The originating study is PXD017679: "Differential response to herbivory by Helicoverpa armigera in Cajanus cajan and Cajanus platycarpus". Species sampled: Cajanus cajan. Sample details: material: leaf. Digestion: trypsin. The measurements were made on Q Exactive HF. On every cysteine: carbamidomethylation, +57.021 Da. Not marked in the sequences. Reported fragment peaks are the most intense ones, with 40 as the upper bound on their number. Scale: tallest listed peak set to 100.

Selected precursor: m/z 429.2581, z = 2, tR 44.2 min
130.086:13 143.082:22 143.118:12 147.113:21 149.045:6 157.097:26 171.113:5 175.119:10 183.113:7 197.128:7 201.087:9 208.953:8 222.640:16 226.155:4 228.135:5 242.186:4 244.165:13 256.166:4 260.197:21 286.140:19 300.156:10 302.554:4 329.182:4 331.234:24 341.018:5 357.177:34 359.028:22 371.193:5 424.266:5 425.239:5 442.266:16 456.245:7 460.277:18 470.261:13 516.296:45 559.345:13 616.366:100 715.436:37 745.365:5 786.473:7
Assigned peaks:
130.086 → y1-NH3
143.082 → b2
143.118 → int AV-CO
147.113 → y1
157.097 → int VG
171.113 → int AV
201.087 → int EA
228.135 → int AVG
242.186 → y2-H2O
256.166 → int VGV
260.197 → y2
286.140 → int GVE
300.156 → int VEA
331.234 → y3
357.177 → int GVEA
442.266 → y4-H2O
460.277 → y4
559.345 → y5
616.366 → y6
715.436 → y7
786.473 → y8
Potential peptides:
1) AAVGVEALK | 99%
Mods: none | Elemental formula: C38H68N10O12 | Explained intensity: 69% | Bond coverage: 8 of 8 | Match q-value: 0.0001 | Protein: STS14 protein (KK1_013002, A0A151TI90) | Organism: Cajanus cajan | Order not fixed by the main ion series: none